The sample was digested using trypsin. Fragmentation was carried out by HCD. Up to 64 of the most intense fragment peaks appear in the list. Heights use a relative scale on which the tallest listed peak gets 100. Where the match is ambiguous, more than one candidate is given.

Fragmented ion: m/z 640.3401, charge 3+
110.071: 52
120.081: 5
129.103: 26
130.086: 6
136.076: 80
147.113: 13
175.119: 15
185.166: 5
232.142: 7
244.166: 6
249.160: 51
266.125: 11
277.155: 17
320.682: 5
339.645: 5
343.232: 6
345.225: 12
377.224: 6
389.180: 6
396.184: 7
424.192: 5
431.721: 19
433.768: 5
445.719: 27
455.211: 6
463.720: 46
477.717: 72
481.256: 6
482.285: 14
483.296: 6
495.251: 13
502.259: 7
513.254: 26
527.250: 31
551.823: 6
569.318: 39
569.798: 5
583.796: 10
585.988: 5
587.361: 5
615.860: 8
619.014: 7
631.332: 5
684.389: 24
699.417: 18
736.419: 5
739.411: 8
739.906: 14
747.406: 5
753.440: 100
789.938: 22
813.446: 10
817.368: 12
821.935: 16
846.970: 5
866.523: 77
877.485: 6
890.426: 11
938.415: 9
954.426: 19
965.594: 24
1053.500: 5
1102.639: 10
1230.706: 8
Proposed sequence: YLMQHGSHVILASHLGR
P(correct): 0.99
Modified residues: none; Chemical formula: C85H135N27O22S; Precursor error: -0.6 ppm; Explained intensity: 64%; Bonds covered: 12 of 16; Neutral mass: 1917.998 Da
Fragment annotation:
y1: 175.119
y2: 232.142
y3: 345.225
y4: 482.285
y5: 569.318
y6^2: 320.682
y7: 753.440
y7^2: 377.224
y8: 866.523
y8^2: 433.768
y9: 965.594
y9^2: 483.296
y10: 1102.639
y10^2: 551.823
y15^2: 821.935
y16^3: 585.988
b2: 277.155
b7: 817.368
b8: 954.426
b8^2: 477.717
b9: 1053.500
b9^2: 527.250
b10^2: 583.796
y7-17: 736.419
y14-18^2: 747.406
b11-18^2: 631.332
a2: 249.160
internal-QH: 266.125
imm H: 110.071
imm Y: 136.076